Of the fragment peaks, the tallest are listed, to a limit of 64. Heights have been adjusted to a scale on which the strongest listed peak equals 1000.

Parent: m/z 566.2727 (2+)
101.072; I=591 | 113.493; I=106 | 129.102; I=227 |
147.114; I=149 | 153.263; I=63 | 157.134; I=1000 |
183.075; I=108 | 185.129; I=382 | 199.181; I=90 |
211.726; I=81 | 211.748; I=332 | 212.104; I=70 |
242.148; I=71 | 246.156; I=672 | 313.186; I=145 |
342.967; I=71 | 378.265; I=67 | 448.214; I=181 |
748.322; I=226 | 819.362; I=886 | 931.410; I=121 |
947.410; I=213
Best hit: ALQAGNESDAR
Match confidence: firm
Modifications: none; Share of listed intensity explained: 75%; Backbone bonds with an ion: 5 of 10; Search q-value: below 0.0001; Protein match: Phage shock protein A homolog (ydjF, P54617); Residues: 78-88; Order taken from the database: A1-L2, G5-E7, S8-D9, A10-R11
Peak annotations: 157.134 is a2, 819.362 is y8, 246.156 is y2, 101.072 is immonium Q, 185.129 is b2, 748.322 is y7, 947.410 is y9, 448.214 is y4, 313.186 is b3, 242.148 is internal-LQ

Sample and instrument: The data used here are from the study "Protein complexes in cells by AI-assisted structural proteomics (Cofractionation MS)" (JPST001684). organism=Bacillus subtilis subsp. subtilis str. 168. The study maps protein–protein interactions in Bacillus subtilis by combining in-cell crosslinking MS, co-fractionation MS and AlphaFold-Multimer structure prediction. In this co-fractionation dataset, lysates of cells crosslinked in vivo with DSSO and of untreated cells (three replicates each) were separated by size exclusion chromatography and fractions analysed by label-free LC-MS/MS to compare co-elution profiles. Experimental condition: strain: 168. Cleaved with trypsin. The mass spectrometer was Q Exactive.